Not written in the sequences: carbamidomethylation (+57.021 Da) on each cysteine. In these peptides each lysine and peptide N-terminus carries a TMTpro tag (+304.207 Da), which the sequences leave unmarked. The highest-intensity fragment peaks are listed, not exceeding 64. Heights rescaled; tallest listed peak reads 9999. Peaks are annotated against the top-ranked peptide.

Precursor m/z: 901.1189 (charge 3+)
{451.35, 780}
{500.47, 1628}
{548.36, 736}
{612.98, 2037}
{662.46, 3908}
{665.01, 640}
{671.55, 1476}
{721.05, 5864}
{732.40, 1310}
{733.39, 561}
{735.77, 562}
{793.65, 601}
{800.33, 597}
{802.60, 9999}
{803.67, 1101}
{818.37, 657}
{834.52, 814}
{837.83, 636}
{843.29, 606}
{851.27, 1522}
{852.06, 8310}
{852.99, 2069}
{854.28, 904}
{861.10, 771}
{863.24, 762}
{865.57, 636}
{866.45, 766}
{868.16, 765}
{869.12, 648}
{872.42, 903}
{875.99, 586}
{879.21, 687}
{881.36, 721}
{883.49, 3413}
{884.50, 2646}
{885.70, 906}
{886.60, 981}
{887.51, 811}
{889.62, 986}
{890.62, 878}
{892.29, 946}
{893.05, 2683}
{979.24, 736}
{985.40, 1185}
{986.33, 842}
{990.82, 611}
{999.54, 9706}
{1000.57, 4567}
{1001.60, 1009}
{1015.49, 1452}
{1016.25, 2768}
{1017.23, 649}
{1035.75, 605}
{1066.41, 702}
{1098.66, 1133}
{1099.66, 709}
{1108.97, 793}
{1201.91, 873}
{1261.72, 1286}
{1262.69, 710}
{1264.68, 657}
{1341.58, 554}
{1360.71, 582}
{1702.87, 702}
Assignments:
732.40 y7
999.54 y10
500.47 y10(2+)
1098.66 y11
1261.72 y12
1360.71 y13
837.83 y16(2+)
1341.58 b9
671.55 b9(2+)
721.05 b10(2+)
802.60 b11(2+)
1702.87 b12
852.06 b12(2+)
985.40 b15(2+)
1015.49 y19-18(2+)
793.65 b11-18(2+)
733.39 y7+i
1000.57 y10+i
1099.66 y11+i
1262.69 y12+i
Candidate peptides:
#1 DFSDEEQSVVYVPGISAEGNVR: 90%
Mods: only the fixed ones
Formula: C111[13C]7H182N28[15N]2O42
Monoisotopic mass: 2700.3203 Da
Precursor error: +5.4 ppm
Backbone bonds with an ion: 6 of 21
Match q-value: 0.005
Source protein: Protein hinderin (KIAA1328, Q86T90)
Protein positions: 19-40
Measured neutral mass: 2700.335 Da
Stretches of unproven order: D1-E6, Q7-V9, P13-I15, S16-R22

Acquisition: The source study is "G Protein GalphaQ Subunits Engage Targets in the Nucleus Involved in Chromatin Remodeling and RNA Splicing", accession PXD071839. The sample was obtained from Homo sapiens. Biotin labeling (500 µM, 1 h), streptavidin pulldown, on-bead trypsin digestion, TMT10plex labeling, high-pH reversed-phase fractionation into 8 fractions; nano-LC C18 on Orbitrap Fusion with multinotch SPS-MS3; Proteome Discoverer 2.4. The sample: strain: HEK293A; material: cells; extract: streptavidin pulldown of biotinylated proteins; multiplexed conditions: Galphaq(Q209L)-TurboID, Galphaq(wild type)-TurboID, TurboID-CaaX control. The proteins underwent trypsin digestion. How were the spectra acquired? On Orbitrap Fusion, using CID. Low-resolution MS/MS; allow 0.5 m/z on fragment masses.